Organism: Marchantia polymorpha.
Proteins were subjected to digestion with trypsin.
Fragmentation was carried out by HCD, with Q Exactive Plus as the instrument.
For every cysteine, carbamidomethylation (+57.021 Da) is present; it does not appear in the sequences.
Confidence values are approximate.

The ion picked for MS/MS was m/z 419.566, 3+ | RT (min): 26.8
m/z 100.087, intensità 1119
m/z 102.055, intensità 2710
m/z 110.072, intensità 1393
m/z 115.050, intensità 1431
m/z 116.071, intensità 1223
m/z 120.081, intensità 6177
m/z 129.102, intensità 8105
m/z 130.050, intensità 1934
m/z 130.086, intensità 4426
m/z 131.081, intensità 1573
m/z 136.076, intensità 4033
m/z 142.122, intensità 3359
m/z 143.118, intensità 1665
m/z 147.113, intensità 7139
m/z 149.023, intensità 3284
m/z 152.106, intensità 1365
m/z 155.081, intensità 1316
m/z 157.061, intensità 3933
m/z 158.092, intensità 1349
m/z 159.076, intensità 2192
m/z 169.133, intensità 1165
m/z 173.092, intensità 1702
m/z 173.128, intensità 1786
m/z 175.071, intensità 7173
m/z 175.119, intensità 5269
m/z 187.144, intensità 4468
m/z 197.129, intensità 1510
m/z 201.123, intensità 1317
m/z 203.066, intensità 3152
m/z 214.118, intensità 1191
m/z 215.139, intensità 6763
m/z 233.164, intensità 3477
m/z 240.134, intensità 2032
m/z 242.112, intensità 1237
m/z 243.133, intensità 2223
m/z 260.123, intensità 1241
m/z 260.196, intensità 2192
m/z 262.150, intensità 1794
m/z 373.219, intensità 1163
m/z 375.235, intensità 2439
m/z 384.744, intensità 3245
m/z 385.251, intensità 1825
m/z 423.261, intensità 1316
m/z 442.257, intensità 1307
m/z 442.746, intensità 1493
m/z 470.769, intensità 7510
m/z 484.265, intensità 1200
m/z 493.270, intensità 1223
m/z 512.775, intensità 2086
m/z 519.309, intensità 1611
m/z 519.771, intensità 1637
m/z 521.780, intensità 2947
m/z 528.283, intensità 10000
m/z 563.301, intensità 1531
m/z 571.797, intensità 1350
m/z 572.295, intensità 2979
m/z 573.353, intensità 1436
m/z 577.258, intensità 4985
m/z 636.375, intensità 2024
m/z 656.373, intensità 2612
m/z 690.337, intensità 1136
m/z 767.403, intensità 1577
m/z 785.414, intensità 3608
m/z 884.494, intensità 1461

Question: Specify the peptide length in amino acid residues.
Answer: Peptide length = 12 residues.

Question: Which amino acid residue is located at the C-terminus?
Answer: Lysine, i.e. K.

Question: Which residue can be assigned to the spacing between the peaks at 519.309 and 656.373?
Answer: Difference 137.064, in line with histidine (H) (residue mass 137.059).

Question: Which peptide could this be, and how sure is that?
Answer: LTGTVEHTGTLK
Match probability: 0.99

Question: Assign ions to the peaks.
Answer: 147.113: y1 | 260.196: y2 | 519.309: y5 | 656.373: y6 | 785.414: y7 | 884.494: y8 | 442.746: y8^2 | 493.270: y9^2 | 521.780: y10^2 | 572.295: y11^2 | 215.139: b2 | 129.102: y1-H2O | 130.086: y1-NH3 | 201.123: y4-NH3^2 | 767.403: y7-H2O | 484.265: y9-H2O^2 | 512.775: y10-H2O^2 | 563.301: y11-H2O^2 | 197.129: b2-H2O | 187.144: a2 | 242.112: internal TGT-H2O | 260.123: internal TGT | 102.055: E immonium | 110.072: H immonium

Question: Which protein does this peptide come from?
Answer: Uncharacterized protein (AXG93_4010s1000, A0A176VIM7), residues 1248 to 1259.

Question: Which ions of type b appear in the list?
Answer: b2.

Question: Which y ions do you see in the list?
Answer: y1, y2, y5, y6, y7, y8, y9, y10 and y11.